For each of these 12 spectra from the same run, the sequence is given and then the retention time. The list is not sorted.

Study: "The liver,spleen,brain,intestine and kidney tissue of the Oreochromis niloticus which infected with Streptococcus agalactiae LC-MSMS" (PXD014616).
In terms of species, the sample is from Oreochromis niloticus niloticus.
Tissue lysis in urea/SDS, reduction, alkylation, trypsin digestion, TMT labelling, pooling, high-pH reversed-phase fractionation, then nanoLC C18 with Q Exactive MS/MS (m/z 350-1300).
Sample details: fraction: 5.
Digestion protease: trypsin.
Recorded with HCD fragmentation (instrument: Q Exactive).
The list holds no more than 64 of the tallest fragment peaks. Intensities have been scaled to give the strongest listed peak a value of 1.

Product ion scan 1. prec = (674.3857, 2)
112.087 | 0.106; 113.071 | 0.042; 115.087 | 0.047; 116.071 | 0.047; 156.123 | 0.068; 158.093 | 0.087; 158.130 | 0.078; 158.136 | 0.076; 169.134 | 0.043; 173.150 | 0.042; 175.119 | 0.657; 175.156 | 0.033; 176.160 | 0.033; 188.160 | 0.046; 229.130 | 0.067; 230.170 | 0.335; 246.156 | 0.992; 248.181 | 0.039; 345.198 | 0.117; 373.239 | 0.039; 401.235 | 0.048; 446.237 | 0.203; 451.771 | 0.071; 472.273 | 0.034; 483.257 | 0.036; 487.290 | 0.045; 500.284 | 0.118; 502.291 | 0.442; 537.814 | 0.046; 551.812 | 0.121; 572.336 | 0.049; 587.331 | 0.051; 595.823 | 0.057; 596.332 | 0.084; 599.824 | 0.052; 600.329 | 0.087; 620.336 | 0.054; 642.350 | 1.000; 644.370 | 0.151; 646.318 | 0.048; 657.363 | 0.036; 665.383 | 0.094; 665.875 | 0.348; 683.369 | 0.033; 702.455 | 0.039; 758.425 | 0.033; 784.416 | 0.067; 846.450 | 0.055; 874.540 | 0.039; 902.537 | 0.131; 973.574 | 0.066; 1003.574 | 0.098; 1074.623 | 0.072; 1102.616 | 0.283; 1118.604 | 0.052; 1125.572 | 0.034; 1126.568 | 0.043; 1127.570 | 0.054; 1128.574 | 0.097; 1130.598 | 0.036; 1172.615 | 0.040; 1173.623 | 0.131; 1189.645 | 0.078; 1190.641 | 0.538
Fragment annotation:
175.119	y1
246.156	y2
446.237	y4
646.318	y6
1003.574	y7
502.291	y7(2+)
345.198	b1
702.455	b2
902.537	b4
451.771	b4(2+)
973.574	b5
487.290	b5(2+)
1102.616	b6
551.812	b6(2+)
587.331	b7(2+)
158.093	y1-NH3
229.130	y2-NH3
874.540	a4
1074.623	a6
665.383	prec-H2O(2+)
665.875	prec-NH3(2+)
112.087	immonium R-NH3
230.170	tag ion
Candidate peptides:
  [TMT6plex]-DK[TMT6plex]AEAEAR: 99%
Recorded at 15.3 min

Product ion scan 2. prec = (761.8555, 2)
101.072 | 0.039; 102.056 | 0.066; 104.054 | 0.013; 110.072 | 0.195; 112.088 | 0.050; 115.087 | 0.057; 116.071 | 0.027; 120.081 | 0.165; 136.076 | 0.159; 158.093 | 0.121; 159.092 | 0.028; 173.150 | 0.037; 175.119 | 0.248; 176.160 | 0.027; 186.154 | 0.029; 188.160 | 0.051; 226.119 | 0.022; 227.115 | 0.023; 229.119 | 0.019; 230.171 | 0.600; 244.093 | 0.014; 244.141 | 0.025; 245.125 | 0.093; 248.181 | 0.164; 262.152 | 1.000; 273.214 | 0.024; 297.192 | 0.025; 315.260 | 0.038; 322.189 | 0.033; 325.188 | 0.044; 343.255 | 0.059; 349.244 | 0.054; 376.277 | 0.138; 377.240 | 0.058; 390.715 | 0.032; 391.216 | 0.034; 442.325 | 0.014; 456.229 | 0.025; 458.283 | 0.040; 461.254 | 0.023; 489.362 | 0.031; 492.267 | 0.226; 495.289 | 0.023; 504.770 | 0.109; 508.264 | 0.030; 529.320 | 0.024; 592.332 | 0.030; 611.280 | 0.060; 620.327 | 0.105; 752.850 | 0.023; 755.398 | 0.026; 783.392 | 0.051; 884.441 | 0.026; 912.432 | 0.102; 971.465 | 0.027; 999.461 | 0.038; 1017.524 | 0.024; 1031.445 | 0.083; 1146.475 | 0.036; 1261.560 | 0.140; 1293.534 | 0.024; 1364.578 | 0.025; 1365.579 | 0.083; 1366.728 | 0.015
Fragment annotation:
175.119	y1
262.152	y2
611.280	y5
1031.445	y8
1146.475	y9
377.240	b1
492.267	b2
620.327	b3
783.392	b4
912.432	b5
999.461	b6
1261.560	b8
158.093	y1-NH3
244.141	y2-H2O
245.125	y2-NH3
349.244	a1
592.332	a3
755.398	a4
884.441	a5
971.465	a6
752.850	prec-H2O(2+)
244.093	internal DQ
101.072	immonium Q
102.056	immonium E
112.088	immonium R-NH3
120.081	immonium F
136.076	immonium Y
230.171	tag ion
Candidate peptides:
  [TMT6plex]-FDQYESFDSR: 99%
Recorded at 55.4 min

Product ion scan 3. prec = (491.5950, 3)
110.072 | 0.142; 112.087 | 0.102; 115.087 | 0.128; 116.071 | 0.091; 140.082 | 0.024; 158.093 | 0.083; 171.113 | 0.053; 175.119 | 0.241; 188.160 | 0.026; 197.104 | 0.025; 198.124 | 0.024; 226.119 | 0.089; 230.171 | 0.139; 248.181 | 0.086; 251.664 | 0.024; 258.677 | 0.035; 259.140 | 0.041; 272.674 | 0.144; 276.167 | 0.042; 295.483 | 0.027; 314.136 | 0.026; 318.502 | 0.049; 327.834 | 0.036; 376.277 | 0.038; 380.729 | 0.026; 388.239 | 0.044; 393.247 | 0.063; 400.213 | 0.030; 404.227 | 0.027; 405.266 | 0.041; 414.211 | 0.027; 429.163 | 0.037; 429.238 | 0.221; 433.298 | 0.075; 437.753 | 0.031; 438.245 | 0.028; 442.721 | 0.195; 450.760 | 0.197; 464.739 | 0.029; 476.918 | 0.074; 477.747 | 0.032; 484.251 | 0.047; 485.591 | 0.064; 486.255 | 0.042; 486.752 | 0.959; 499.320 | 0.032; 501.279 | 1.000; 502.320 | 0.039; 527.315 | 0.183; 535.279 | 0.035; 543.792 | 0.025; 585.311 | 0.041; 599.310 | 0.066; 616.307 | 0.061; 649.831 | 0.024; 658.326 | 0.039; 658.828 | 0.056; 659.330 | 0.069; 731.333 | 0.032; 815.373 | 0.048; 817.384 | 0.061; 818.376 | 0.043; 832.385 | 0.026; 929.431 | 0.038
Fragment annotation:
175.119	y1
276.167	y2
404.227	y3
501.279	y4
616.307	y5
731.333	y6
832.385	y7
929.431	y8
388.239	b2
272.674	b3(2+)
429.238	b6(2+)
486.752	b7(2+)
535.279	b8(2+)
599.310	b9(2+)
649.831	b10(2+)
158.093	y1-NH3
259.140	y2-NH3
484.251	y4-NH3
527.315	b3-NH3
477.747	b7-H2O(2+)
485.591	prec-H2O(3+)
198.124	internal PQ-CO
226.119	internal PQ
314.136	internal PTD
429.163	internal PTDD
112.087	immonium R-NH3
230.171	tag ion
Candidate peptides:
  [TMT6plex]-TGRPTDDPQTR: 99%
Recorded at 11.7 min

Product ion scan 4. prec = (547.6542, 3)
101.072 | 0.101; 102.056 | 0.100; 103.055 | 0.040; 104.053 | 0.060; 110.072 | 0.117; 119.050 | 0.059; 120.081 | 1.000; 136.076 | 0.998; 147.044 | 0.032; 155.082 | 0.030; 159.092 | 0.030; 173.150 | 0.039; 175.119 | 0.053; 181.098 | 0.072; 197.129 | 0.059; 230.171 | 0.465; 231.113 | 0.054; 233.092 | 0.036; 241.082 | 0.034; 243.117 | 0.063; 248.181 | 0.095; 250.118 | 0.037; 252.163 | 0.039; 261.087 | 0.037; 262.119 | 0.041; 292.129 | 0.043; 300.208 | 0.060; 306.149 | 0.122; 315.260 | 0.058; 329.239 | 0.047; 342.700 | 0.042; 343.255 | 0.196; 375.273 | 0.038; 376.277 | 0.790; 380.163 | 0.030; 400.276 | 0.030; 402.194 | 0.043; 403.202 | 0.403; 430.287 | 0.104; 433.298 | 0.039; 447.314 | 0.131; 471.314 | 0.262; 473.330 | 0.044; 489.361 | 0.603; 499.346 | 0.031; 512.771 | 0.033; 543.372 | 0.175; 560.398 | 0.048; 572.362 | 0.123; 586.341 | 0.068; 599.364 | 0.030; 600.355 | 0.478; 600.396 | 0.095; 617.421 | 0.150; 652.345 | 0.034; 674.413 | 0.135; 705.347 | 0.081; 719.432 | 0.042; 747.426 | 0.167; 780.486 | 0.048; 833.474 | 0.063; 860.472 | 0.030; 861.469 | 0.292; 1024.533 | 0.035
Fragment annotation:
376.277	y1
489.361	y2
617.421	y3
780.486	y4
343.255	b1
471.314	b2
600.355	b3
747.426	b4
861.469	b5
1024.533	b6
600.396	y3-NH3
315.260	a1
572.362	a3
719.432	a4
833.474	a5
262.119	internal FN
292.129	internal YQ
101.072	immonium Q
102.056	immonium E
120.081	immonium F
136.076	immonium Y
230.171	tag ion
Candidate peptides:
  [TMT6plex]-LQEFNYQLK[TMT6plex]: 99%
Recorded at 65.5 min

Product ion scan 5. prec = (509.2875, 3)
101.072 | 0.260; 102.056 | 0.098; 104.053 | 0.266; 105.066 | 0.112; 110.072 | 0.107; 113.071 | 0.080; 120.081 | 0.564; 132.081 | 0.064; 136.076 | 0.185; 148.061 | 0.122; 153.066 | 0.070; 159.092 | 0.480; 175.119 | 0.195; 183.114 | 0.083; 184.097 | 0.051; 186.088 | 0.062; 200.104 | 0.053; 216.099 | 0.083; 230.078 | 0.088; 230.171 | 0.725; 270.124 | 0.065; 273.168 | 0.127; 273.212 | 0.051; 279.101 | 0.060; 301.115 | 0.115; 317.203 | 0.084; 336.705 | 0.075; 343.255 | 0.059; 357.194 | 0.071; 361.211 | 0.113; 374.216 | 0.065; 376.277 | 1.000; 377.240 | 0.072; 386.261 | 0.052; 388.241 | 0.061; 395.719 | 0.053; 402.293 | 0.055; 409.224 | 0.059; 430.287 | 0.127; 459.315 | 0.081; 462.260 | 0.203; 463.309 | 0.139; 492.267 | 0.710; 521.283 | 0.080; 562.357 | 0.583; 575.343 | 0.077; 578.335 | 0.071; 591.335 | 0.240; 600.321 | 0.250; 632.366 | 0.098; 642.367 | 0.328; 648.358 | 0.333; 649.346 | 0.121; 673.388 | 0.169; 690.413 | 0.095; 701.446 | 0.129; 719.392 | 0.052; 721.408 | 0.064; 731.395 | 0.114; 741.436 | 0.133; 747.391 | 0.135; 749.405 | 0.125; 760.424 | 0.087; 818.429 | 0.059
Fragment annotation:
376.277	y1
562.357	y2
690.413	y3
377.240	b1
492.267	b2
591.335	b3
648.358	b4
749.405	b5
273.168	y2-NH3(2+)
673.388	y3-NH3
760.424	y4-NH3
731.395	b5-H2O
818.429	b6-H2O
721.408	a5
216.099	internal SQ
101.072	immonium Q
120.081	immonium F
159.092	immonium W
230.171	tag ion
Candidate peptides:
  [TMT6plex]-FDVGTSQWK[TMT6plex]: 99%
Recorded at 61.9 min

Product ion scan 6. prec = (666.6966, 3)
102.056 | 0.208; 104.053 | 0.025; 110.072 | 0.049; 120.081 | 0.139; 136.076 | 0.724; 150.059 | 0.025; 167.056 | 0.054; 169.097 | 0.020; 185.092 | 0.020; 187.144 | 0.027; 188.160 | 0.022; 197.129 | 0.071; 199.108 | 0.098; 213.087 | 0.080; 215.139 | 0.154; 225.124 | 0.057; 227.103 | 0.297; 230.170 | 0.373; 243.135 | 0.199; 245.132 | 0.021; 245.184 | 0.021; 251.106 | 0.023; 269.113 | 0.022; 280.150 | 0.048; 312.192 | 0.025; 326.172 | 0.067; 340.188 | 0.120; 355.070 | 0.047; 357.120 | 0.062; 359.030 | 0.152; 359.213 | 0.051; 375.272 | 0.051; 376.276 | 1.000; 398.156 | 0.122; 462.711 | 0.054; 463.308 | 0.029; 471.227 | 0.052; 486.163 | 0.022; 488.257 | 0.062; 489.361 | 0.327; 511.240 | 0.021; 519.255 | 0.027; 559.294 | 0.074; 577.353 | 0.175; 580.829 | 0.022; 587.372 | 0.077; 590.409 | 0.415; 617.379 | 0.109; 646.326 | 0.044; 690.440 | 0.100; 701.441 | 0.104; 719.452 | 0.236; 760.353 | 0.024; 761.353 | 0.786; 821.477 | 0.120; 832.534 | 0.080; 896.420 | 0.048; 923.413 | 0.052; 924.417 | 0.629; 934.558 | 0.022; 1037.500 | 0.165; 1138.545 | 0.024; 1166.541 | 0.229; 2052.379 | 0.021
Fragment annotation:
376.276	y1
489.361	y2
245.184	y2(2+)
590.409	y3
719.452	y4
832.534	y5
359.213	b1
488.257	b2
559.294	b3
646.326	b4
761.353	b5
924.417	b6
1037.500	b7
1166.541	b8
701.441	y4-H2O
896.420	a6
1138.545	a8
187.144	internal TI-CO
197.129	internal TI-H2O
215.139	internal TI
225.124	internal LE-H2O
243.135	internal LE
102.056	immonium E
136.076	immonium Y
230.170	tag ion
Candidate peptides:
  [TMT6plex]-EEASDYLELETIK[TMT6plex]: 99%
Recorded at 71.7 min

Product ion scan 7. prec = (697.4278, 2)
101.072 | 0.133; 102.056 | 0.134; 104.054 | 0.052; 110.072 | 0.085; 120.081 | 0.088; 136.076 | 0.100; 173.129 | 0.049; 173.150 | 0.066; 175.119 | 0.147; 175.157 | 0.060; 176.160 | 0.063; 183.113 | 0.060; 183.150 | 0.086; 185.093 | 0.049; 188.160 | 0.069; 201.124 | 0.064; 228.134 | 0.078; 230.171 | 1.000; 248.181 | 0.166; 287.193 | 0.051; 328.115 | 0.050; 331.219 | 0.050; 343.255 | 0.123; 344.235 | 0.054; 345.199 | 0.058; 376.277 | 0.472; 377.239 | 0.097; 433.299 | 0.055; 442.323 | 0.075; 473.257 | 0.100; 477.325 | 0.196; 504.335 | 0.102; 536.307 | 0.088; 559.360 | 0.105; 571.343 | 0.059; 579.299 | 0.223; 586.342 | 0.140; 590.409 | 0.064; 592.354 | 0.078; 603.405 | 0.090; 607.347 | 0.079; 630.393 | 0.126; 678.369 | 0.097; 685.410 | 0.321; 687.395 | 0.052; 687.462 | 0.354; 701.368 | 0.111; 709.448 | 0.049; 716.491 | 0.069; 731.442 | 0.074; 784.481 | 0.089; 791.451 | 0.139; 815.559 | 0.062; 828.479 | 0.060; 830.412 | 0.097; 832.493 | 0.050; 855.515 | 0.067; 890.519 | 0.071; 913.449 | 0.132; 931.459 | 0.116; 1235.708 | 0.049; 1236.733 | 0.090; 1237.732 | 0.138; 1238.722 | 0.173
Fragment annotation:
376.277	y1
504.335	y2
603.405	y3
716.491	y4
815.559	y5
377.239	b1
579.299	b3
678.369	b4
791.451	b5
890.519	b6
101.072	immonium Q
120.081	immonium F
230.171	tag ion
Candidate peptides:
  [TMT6plex]-FSDVLVQK[TMT6plex]: 99%
Recorded at 60.6 min

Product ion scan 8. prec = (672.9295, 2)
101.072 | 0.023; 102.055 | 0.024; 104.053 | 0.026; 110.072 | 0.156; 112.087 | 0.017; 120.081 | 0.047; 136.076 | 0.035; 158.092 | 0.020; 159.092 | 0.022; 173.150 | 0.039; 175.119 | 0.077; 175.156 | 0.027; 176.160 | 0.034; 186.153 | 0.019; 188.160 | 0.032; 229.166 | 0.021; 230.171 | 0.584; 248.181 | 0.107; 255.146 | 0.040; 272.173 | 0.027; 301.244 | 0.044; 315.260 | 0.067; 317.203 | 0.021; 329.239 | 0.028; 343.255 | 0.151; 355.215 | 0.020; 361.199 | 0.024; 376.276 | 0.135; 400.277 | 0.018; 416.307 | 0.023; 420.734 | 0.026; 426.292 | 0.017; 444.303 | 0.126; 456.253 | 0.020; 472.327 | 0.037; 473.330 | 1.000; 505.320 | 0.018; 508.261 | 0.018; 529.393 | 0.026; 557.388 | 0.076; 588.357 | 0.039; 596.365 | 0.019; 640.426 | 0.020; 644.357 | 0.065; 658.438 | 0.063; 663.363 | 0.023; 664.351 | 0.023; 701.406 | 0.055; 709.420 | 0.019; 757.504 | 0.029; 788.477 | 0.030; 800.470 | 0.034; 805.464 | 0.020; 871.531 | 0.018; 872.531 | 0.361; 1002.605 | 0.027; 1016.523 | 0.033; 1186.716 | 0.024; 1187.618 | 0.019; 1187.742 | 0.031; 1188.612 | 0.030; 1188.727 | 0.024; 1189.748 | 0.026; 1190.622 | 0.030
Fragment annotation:
376.276	y1
473.330	y2
588.357	y3
788.477	y5
1002.605	y7
343.255	b1
444.303	b2
557.388	b3
658.438	b4
757.504	b5
872.531	b6
426.292	b2-H2O
640.426	b4-H2O
315.260	a1
416.307	a2
529.393	a3
230.171	tag ion
Candidate peptides:
  [TMT6plex]-LTITVDPK[TMT6plex]: 99%
Recorded at 55.6 min

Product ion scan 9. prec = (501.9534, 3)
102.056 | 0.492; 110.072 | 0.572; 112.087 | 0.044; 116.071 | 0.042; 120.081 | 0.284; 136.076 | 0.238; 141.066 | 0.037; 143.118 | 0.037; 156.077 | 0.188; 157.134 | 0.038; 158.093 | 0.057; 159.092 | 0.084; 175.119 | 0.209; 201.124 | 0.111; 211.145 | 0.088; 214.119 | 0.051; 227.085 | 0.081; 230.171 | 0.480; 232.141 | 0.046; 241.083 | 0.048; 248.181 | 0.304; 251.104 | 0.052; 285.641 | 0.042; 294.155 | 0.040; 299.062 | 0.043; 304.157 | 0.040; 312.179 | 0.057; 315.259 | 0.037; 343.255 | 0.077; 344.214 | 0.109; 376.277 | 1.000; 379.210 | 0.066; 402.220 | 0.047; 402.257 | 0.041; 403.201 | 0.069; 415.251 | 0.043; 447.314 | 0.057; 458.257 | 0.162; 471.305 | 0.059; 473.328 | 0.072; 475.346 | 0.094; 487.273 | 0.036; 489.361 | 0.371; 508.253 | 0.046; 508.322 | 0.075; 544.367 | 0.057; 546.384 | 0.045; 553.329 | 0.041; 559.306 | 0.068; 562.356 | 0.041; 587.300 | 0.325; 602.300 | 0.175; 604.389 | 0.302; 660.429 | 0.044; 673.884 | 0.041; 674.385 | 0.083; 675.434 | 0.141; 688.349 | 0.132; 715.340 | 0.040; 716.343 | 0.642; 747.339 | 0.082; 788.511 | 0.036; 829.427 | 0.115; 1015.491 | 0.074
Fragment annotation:
376.277	y1
489.361	y2
604.389	y3
788.511	y5
344.214	b1
458.257	b2
587.300	b3
716.343	b4
829.427	b5
1015.491	b7
559.306	a3
688.349	a4
102.056	immonium E
230.171	tag ion
Candidate peptides:
  [TMT6plex]-NNEELADIK[TMT6plex]: 99%
Recorded at 46.3 min

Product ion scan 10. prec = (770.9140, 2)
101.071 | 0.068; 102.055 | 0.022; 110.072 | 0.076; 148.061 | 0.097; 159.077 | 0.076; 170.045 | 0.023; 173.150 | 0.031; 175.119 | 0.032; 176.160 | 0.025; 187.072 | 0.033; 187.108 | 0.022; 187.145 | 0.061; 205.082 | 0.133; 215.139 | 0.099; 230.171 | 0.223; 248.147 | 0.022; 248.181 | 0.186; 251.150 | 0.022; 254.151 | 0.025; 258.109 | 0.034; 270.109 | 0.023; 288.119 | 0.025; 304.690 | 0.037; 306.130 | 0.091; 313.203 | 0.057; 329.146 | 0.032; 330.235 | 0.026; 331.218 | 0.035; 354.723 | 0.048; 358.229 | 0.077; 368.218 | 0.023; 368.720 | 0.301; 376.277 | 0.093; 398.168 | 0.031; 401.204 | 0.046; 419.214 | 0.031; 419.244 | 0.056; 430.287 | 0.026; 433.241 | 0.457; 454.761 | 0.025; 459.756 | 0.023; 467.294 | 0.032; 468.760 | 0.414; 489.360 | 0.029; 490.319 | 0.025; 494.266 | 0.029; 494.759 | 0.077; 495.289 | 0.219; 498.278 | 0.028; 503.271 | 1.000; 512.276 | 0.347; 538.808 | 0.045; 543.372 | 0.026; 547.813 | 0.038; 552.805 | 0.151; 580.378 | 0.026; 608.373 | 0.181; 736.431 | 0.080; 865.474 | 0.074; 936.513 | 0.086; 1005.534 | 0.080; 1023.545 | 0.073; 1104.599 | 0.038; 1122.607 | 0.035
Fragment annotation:
148.061	y1
205.082	y2
306.130	y3
419.214	y4
358.229	b1
495.289	b2
608.373	b3
736.431	b4
865.474	b5
936.513	b6
468.760	b6(2+)
1023.545	b7
512.276	b7(2+)
1122.607	b8
187.072	y2-H2O
288.119	y3-H2O
401.204	y4-H2O
459.756	b6-H2O(2+)
1005.534	b7-H2O
503.271	b7-H2O(2+)
1104.599	b8-H2O
552.805	b8-H2O(2+)
330.235	a1
467.294	a2
580.378	a3
159.077	internal AS
187.108	internal SV
187.145	internal LT-CO
215.139	internal LT
251.150	internal HL
258.109	internal QE
329.146	internal QEA
101.071	immonium Q
102.055	immonium E
110.072	immonium H
230.171	tag ion
Candidate peptides:
  [TMT6plex]-QHLQEASVLTGE: 99%
Recorded at 42.3 min

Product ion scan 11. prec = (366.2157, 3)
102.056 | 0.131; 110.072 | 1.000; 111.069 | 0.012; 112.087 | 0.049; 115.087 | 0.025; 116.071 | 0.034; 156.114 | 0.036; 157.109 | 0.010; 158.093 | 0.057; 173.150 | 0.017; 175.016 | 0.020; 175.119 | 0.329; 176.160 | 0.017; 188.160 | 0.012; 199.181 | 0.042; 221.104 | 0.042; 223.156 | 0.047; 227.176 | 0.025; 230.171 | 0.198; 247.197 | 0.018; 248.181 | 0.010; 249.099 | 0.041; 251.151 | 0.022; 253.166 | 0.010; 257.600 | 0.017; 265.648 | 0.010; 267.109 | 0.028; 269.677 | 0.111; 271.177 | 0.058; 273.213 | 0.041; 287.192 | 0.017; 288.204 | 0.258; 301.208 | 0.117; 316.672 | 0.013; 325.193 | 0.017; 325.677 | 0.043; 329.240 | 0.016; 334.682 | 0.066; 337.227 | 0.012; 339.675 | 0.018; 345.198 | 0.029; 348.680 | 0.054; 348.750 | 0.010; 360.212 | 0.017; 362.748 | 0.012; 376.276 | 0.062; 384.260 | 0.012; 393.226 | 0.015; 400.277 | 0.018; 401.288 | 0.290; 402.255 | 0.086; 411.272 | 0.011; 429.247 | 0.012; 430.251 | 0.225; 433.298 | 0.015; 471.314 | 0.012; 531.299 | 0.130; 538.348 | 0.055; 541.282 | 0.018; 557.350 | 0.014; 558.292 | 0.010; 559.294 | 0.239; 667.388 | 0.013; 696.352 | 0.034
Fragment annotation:
175.119	y1
288.204	y2
401.288	y3
538.348	y4
269.677	y4(2+)
667.388	y5
301.208	b1
430.251	b2
559.294	b3
696.352	b4
348.680	b4(2+)
157.109	y1-H2O
158.093	y1-NH3
271.177	y2-NH3
384.260	y3-NH3
325.193	y5-H2O(2+)
541.282	b3-H2O
339.675	b4-H2O(2+)
273.213	a1
402.255	a2
531.299	a3
360.212	prec-H2O(3+)
199.181	internal IL-CO
223.156	internal HI-CO
227.176	internal IL
249.099	internal EH-H2O
251.151	internal HI
267.109	internal EH
102.056	immonium E
110.072	immonium H
112.087	immonium R-NH3
230.171	tag ion
Candidate peptides:
  [TMT6plex]-AEEHILR: 99%
Recorded at 20.7 min

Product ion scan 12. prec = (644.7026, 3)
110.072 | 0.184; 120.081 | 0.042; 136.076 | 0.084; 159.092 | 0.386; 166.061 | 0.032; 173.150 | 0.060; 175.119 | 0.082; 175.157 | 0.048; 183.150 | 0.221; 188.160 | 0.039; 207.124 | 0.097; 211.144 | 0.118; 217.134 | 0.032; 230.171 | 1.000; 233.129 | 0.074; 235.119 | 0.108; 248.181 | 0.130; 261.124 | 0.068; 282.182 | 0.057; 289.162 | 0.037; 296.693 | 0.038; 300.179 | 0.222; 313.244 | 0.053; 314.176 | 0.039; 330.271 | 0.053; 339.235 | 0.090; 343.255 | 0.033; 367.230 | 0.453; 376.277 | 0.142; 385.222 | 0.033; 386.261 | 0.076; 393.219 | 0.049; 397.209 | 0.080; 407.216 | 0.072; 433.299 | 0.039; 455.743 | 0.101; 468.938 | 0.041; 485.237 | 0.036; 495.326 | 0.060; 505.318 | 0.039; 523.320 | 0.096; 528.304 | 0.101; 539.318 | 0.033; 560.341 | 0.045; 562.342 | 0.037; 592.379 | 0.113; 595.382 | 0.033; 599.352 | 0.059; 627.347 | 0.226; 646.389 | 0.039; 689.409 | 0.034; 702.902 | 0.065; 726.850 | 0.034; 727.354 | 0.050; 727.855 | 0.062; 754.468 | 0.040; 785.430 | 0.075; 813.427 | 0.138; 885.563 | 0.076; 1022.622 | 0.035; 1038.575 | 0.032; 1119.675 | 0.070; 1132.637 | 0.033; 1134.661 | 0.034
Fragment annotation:
528.304	y5
885.563	y6
1022.622	y7
1119.675	y8
560.341	y8(2+)
367.230	b1
627.347	b3
314.176	b3(2+)
813.427	b4
407.216	b4(2+)
455.743	b5(2+)
702.902	b7(2+)
339.235	a1
599.352	a3
785.430	a4
282.182	internal PIA
397.209	internal PIAD
592.379	internal PHK[TMT6plex]
1038.575	internal PYWPHK[TMT6plex]
110.072	immonium H
136.076	immonium Y
159.092	immonium W
230.171	tag ion
Candidate peptides:
  [TMT6plex]-HPYWPHK[TMT6plex]PIADL: 99%
Recorded at 48.8 min